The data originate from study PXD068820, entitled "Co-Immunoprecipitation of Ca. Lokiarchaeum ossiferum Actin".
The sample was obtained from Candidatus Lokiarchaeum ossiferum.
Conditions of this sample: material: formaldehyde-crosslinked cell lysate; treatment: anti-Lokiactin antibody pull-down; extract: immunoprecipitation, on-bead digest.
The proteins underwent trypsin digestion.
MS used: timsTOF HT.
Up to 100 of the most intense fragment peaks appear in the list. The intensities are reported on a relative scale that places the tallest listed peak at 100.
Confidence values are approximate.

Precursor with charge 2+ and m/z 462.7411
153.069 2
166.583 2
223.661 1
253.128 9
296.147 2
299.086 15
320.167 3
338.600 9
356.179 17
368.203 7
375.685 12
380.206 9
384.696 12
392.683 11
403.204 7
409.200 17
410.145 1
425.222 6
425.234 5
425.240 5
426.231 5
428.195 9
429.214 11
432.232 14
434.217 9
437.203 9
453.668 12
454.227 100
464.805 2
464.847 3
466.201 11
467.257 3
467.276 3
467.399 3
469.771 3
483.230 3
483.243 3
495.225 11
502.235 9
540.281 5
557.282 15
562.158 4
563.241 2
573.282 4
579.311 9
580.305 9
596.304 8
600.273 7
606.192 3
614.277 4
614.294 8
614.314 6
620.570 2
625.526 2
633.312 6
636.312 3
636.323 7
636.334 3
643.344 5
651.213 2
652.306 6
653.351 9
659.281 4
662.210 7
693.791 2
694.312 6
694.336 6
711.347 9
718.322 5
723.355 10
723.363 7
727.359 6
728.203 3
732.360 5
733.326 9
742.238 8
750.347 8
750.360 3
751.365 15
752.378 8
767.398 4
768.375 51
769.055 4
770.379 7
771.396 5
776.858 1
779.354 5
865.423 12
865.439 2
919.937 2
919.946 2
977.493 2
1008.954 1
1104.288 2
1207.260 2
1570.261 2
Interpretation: RGPGGPGGNR (prob. 99%)
Modified residues: none; Elemental formula: C36H61N17O12; Theoretical neutral mass: 923.4686 Da; Intensity explained: 40%; Bond coverage: 8 of 9; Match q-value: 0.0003; Protein match: Small ribosomal subunit protein uS5 (rps5, A0ABY6HUR8); Species: Candidatus Lokiarchaeum; Neutral mass: 923.468 Da
Interpreted peaks: 454.227 (p-NH3 2+), 768.375 (y9), 356.179 (y8 2+), 557.282 (y6), 384.696 (y9 2+), 375.685 (b9 2+), 733.326 (b9-NH3), 253.128 (b6-NH3 2+), 711.347 (y8), 614.294 (y7), 636.323 (b8), 368.203 (b4), 403.204 (y4), 425.222 (b5), 694.336 (y8-NH3), 732.360 (b9-H2O), 483.230 (y5-NH3), 750.360 (b9)